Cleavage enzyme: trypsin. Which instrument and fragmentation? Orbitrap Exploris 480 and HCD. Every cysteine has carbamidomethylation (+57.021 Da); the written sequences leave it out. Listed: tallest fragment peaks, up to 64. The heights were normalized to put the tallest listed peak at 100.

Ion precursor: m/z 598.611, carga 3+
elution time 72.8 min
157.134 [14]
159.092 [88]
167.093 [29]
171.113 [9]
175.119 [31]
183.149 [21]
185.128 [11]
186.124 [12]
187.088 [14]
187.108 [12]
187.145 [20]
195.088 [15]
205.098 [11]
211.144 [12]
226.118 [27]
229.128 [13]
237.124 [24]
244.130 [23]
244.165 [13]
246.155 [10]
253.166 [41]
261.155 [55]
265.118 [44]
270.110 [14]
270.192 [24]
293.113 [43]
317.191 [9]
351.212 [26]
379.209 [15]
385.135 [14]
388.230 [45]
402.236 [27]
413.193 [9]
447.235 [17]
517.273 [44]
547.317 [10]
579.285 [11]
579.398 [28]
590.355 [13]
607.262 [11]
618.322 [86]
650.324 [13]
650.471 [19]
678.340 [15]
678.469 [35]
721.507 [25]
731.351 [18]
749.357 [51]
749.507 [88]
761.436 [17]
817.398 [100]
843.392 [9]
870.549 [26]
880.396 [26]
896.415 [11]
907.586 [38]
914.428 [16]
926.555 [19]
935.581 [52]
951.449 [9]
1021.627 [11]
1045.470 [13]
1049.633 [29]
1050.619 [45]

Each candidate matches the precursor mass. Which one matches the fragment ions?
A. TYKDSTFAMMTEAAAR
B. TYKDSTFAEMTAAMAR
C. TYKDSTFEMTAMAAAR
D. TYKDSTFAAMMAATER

(A)
How many b and y ions match? 13 for A, 7 for B, 7 for C and 6 for D.

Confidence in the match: 0.99
Fragment assignments:
618.322	y6
749.357	y7
388.230	y4
265.118	b2
517.273	y5
175.119	y1
880.396	y8
237.124	a2
731.351	y7-H2O
914.428	b8
1045.470	b9
229.128	y2-NH3
896.415	b8-H2O
246.155	y2
843.392	b7
413.193	b7-H2O++
317.191	y3
951.449	y9